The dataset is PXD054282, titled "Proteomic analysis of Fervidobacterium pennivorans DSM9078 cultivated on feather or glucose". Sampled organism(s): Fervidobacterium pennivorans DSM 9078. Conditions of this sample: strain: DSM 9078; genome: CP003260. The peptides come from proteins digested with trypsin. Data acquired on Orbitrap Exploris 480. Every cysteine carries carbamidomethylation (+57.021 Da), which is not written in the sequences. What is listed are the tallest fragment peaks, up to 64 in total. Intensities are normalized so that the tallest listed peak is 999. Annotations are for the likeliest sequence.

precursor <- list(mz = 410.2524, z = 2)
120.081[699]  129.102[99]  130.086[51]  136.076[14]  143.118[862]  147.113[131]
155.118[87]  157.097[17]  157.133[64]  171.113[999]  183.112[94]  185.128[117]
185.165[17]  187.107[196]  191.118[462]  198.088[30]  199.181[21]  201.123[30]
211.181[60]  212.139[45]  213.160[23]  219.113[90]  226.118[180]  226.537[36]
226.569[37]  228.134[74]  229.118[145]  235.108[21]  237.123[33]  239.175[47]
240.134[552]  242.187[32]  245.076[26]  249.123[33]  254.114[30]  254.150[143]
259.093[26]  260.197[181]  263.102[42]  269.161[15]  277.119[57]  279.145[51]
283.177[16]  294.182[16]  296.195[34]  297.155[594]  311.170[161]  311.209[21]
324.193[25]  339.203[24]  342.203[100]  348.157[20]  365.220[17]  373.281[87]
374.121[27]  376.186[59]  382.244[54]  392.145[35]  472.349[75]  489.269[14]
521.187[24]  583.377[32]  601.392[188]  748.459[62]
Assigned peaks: 147.113 y1+; 260.197 y2+; 373.281 y3+; 472.349 y4+; 601.392 y5+; 748.459 y6+; 219.113 b2+; 348.157 b3+; 129.102 y1-H2O+; 130.086 y1-NH3+; 242.187 y2-H2O+; 583.377 y5-H2O+; 191.118 a2+; 324.193 int EVI-H2O; 342.203 int EVI; 376.186 int FEV; 489.269 int FEVI; 120.081 imm F
Leading candidate: AFEVILK
Match confidence: 0.99
Chemical formula: C40H66N8O10; Precursor mass error: +0.1 ppm; Explained intensity: 31%; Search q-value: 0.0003; Protein: 2-oxoacid:ferredoxin oxidoreductase, beta subunit (Ferpe_0350, H9UAE8); Protein positions: 2-8; Protein's organism: Fervidobacterium pennivorans; Residues the ladder does not order: none